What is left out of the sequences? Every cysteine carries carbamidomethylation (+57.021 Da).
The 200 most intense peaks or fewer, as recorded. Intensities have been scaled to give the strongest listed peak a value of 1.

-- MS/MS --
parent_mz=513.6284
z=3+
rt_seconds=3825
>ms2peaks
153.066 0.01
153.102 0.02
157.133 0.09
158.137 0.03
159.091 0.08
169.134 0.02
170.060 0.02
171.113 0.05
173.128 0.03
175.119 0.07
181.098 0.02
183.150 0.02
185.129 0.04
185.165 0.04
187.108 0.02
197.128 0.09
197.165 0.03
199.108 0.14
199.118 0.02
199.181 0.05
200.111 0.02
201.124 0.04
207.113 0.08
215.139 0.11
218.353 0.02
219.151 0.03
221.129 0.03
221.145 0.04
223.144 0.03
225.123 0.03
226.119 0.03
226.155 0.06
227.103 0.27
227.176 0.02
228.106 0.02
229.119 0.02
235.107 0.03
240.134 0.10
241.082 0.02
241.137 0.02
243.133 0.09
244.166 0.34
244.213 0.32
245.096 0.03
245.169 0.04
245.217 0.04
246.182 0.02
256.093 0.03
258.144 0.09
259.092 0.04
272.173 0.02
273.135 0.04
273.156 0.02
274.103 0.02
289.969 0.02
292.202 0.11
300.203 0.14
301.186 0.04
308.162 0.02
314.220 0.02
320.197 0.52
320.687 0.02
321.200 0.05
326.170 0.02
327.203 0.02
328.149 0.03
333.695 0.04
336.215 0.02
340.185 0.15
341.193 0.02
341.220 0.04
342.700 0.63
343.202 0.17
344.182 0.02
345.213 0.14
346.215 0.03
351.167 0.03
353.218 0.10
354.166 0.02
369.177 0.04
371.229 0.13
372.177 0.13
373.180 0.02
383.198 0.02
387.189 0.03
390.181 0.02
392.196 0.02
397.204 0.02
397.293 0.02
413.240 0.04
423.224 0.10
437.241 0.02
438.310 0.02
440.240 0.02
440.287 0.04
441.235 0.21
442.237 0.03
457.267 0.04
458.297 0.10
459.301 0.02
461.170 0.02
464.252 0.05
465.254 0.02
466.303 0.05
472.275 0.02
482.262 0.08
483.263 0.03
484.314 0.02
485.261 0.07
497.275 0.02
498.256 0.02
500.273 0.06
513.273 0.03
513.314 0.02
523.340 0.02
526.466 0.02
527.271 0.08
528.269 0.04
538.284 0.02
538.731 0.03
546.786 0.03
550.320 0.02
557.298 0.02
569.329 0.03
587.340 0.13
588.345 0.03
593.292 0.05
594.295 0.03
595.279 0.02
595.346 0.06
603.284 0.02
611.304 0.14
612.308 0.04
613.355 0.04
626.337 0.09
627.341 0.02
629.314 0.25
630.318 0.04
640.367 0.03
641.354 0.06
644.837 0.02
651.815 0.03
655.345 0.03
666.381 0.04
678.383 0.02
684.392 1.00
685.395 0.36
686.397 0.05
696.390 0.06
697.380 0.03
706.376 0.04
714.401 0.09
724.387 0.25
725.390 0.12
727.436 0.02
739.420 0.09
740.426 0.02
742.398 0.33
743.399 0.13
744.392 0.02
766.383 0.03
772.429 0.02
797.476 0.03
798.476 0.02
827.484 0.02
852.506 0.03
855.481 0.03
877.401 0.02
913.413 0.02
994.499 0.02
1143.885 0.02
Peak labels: y2 +PK = 244.166 | y3 +T = 345.213 | y4 +I = 458.297 | y5 +E = 587.340 | y6 +P = 684.392 | y6^2 = 342.700 | y7 +I = 797.476 | b2 +EK = 258.144 | b3 +I = 371.229 | b4 +E = 500.273 | b5 +E = 629.314 | b6 +I = 742.398 | b7 +I = 855.481 | y2-H2O = 226.155 | y3-H2O = 327.203 | y4-H2O = 440.287 | y5-H2O = 569.329 | y6-H2O = 666.381 | y6-H2O^2 = 333.695 | b2-H2O = 240.134 | b3-H2O = 353.218 | b4-H2O = 482.262 | b5-H2O = 611.304 | b6-H2O = 724.387 | a4 = 472.275 | a6 = 714.401 | a7 = 827.484 | internal TP-CO = 171.113 | internal TP-H2O = 181.098 | internal IT-H2O = 197.128 | internal TP = 199.108 | internal II-CO = 199.181 | internal IT = 215.139 | internal IE-H2O = 225.123 | internal PE = 227.103 | internal II = 227.176 | internal EE-H2O = 241.082 | internal IE = 243.133 | internal EE = 259.092 | internal EIT-H2O = 326.170 | internal IPE = 340.185 | internal EIT = 344.182 | internal IEE-H2O = 354.166 | internal IEE = 372.177 | internal PEIT = 441.235 | internal IEEI = 485.261 | internal PEITP = 538.284 | internal TP isotope = 200.111 | internal PE isotope = 228.106 | b2-H2O isotope = 241.137 | y2 isotope = 245.169 | y6^2 isotope = 343.202 | y3 isotope = 346.215 | internal IEE isotope = 373.180 | internal PEIT isotope = 442.237 | y4 isotope = 459.301 | b4-H2O isotope = 483.263 | y5 isotope = 588.345 | b5-H2O isotope = 612.308 | b5 isotope = 630.318 | y6 isotope = 685.395 | y6 2nd isotope = 686.397 | b6-H2O isotope = 725.390 | b6 isotope = 743.399 | y7 isotope = 798.476
Possible peptides:
#1 EKIEEIIPEITPK [99%]
Elemental formula: C70H119N15O23
Theoretical neutral mass: 1537.8603 Da
Precursor error: +2.0 ppm
Explained intensity: 62%
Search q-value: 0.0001
Source protein: SnoRNA binding protein, putative (EHI_183900, C4MAW3)
Residues: 123-135
Precursor neutral mass: 1537.863 Da
Residues whose order the peaks leave open: E1-K2, P12-K13

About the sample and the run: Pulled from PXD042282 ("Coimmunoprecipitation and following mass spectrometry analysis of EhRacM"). Source organism: Entamoeba histolytica HM-1:IMSS. Sample details: strain: HM-1:IMSS; material: trophozoites; genotype: empty vector (pEhEx-HA mock); treatment: DSP crosslinking; medium: BIS medium; extract: anti-HA co-immunoprecipitation eluate. Proteins were subjected to digestion with trypsin. Instrument for these spectra: Orbitrap Fusion Lumos.